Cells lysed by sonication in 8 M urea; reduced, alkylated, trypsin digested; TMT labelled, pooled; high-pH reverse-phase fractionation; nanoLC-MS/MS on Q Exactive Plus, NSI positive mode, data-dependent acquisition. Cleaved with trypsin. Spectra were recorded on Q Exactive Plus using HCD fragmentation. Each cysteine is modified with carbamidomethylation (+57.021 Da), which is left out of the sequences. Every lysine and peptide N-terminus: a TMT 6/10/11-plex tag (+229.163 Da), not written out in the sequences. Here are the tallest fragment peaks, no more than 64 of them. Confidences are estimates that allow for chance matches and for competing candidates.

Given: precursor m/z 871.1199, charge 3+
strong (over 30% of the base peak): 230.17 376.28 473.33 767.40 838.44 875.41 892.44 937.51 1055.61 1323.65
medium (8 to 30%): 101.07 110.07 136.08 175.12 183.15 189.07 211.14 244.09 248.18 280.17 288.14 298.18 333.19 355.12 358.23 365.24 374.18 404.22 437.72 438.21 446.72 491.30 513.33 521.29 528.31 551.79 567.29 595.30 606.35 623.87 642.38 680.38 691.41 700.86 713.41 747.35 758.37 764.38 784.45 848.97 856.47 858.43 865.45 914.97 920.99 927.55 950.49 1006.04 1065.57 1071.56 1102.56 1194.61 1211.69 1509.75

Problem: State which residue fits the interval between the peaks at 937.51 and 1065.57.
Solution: Observed difference: 128.06. Matching residue: glutamine (Q). Residue mass: 128.06.

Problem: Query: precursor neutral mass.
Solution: The m/z less the proton mass (1.00728), all multiplied by 3, is 2610.338 Da.

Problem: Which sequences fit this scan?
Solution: {"QDQYQPLSVEEQVASLYAGTR": 0.90}

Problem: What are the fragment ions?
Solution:
ion	m/z
y1 +R	175.12
y3 +GT	333.19
y4 +A	404.22
y5 +Y	567.29
y6 +L	680.38
y7 +S	767.40
y8 +A	838.44
y9 +V	937.51
y10 +Q	1065.57
y11 +E	1194.61
y12 +E	1323.65
y14 +SV	1509.75
b1 +Q	358.23
b4 +DQY	764.38
b5 +Q	892.44
b7 +PL	1102.56
b4-NH3	747.35
b5-NH3	875.41
internal-PLS-H2O	280.17
internal-PLS	298.18
Q immonium	101.07
Y immonium	136.08
cleaved tag	230.17

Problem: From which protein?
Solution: ATP synthase subunit alpha (atpA, A0A6P1ZNI9), residues 422 to 442.

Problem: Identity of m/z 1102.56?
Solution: The peak at m/z 1102.56 is the ion b7, which here means the first 7 residues (QDQYQPL), charge 1+.

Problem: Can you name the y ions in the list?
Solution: y1, y3, y4, y5, y6, y7, y8, y9, y10, y11, y12 and y14.